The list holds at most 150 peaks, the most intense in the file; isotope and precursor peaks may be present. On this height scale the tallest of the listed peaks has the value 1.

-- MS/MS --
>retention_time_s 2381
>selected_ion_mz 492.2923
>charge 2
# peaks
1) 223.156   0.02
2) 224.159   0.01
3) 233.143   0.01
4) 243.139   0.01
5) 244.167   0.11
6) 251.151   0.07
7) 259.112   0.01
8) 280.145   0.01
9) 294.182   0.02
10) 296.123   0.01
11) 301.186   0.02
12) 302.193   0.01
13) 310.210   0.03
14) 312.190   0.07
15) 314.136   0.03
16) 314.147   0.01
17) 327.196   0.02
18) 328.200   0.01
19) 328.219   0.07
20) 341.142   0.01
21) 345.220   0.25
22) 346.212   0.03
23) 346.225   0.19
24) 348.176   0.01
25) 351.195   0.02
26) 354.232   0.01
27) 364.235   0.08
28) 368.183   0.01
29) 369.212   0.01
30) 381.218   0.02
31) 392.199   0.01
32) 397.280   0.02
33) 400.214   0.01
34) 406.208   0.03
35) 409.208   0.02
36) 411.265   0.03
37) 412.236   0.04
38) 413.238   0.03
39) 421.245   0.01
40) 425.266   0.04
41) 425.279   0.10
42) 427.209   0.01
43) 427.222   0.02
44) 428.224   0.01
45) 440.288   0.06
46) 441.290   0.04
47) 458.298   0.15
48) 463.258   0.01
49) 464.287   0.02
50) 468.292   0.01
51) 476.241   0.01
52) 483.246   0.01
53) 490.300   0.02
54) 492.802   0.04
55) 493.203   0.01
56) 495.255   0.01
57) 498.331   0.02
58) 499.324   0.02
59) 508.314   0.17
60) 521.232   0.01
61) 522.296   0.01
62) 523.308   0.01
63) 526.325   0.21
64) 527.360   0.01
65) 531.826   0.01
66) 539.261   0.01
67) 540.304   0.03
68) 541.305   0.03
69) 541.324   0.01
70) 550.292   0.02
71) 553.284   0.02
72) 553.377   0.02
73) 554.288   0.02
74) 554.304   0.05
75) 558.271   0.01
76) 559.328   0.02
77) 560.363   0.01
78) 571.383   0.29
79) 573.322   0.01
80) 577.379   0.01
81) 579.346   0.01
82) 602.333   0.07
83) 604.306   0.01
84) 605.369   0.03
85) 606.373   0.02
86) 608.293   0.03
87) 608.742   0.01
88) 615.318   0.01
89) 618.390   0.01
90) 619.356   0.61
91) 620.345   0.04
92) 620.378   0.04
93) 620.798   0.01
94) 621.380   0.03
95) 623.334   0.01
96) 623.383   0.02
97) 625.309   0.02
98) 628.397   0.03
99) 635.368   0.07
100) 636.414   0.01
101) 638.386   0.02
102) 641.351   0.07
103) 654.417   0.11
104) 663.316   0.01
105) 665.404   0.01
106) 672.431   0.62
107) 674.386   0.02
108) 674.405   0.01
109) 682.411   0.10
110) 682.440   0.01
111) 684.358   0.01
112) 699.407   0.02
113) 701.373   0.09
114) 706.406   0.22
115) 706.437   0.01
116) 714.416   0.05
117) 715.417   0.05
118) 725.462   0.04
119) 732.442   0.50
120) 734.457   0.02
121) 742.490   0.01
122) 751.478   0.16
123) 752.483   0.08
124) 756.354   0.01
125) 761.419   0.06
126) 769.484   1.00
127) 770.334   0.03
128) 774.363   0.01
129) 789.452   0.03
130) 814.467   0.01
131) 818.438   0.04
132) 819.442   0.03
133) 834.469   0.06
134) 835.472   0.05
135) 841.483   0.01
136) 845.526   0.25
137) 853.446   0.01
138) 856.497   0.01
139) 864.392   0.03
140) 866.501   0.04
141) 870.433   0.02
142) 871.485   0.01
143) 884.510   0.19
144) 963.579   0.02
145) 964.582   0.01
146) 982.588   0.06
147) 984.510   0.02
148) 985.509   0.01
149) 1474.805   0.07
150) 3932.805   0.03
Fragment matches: 244.167: y2 | 294.182: PTI-H2O internal | 296.123: DPT-H2O internal | 312.190: PTI internal | 314.136: DPT internal | 425.279: PTIL internal | 427.222: DPTI internal | 428.224: DPTI internal 13C | 440.288: y4-H2O | 458.298: y4 | 526.325: PTILT internal | 553.377: y5-H2O | 571.383: y5 | 654.417: y6-H2O | 672.431: y6 | 751.478: y7-H2O | 752.483: y7-H2O 13C | 769.484: y7 | 866.501: y8-H2O | 884.510: y8
Likeliest peptide: VDPTILTPK
Reliability: 99%
Runners-up: none
Monoisotopic mass: 982.5699 Da | Intensity explained: 39% | Bond coverage: 6 of 8 | Observed mass: 982.570 Da | Residues the ladder does not order: L6-T7, P8-K9
Likely co-fragmented peptide: HLIPVFTR [z=2] - 251.151: b2 | 364.235: b3 | 619.356: y5 | 732.442: y6 | 845.526: y7

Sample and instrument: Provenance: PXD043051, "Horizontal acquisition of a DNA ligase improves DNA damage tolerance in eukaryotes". Sample organism: Adineta vaga. The sample: material: whole animal soluble protein extract. Peptides were produced with trypsin as the protease. Which instrument? timsTOF Pro.